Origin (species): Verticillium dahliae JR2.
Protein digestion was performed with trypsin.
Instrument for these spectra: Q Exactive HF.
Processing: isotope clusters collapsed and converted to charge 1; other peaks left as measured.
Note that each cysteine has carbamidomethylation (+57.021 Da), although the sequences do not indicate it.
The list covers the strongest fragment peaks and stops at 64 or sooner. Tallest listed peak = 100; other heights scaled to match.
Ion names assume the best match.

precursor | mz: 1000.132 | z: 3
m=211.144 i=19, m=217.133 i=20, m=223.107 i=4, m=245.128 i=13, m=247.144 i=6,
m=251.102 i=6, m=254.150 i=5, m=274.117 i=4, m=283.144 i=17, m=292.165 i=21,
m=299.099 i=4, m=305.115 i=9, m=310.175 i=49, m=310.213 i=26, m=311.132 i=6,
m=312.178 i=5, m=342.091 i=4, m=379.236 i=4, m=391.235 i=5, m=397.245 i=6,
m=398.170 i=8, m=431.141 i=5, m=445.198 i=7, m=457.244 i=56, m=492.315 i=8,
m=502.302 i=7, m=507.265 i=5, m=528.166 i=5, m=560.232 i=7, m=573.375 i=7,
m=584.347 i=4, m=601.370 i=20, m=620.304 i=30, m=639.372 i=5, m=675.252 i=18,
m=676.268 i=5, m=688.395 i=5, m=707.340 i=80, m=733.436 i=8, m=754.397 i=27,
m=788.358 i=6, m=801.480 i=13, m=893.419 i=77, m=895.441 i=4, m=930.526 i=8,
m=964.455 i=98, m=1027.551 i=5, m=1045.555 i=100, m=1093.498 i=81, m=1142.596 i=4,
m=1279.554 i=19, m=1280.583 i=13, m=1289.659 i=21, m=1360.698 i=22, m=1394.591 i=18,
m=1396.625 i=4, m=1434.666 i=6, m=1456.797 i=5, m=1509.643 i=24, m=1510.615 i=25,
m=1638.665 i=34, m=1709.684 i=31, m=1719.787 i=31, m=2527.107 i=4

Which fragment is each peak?
310.175 y(2) +YK | 457.244 y(3) +F | 620.304 y(4) +Y | 707.340 y(5) +S | 893.419 y(6) +W | 964.455 y(7) +A | 1093.498 y(8) +E | 1279.554 y(9) +W | 1394.591 y(10) +D | 1509.643 y(11) +D | 1638.665 y(12) +E | 1709.684 y(13) +A | 292.165 b(2) +KY | 502.302 b(4) +PI | 601.370 b(5) +V | 688.395 b(6) +S | 801.480 b(7) +I | 930.526 b(8) +E | 1045.555 b(9) +D | 1142.596 b(10) +P | 1289.659 b(11) +F | 1360.698 b(12) +A | 1719.787 b(15) +EDD | 584.347 b(5)-NH3 | 1027.551 b(9)-H2O | 573.375 a(5) | 211.144 int(PI) | 217.133 int(PF-CO) | 223.107 int(SY-CO) | 245.128 int(PF) | 251.102 int(SY) | 274.117 int(WS) | 310.213 int(PIV) | 397.245 int(PIVS) | 398.170 int(SYF) | 431.141 int(AEDD) | 560.232 int(PFAED) | 639.372 int(PIVSIE)

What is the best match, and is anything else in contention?
KYPIVSIEDPFAEDDWEAWSYFYK
Match confidence: 99%

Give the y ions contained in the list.
y2, y3, y4, y5, y6, y7, y8, y9, y10, y11, y12 and y13.

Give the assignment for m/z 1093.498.
At m/z 1093.498 the ion is y(8), which denotes the last 8 residues (EAWSYFYK), charge 1+.

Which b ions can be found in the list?
b2, b4, b5, b6, b7, b8, b9, b10, b11, b12 and b15.

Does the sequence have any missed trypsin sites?
1 skipped, after K1.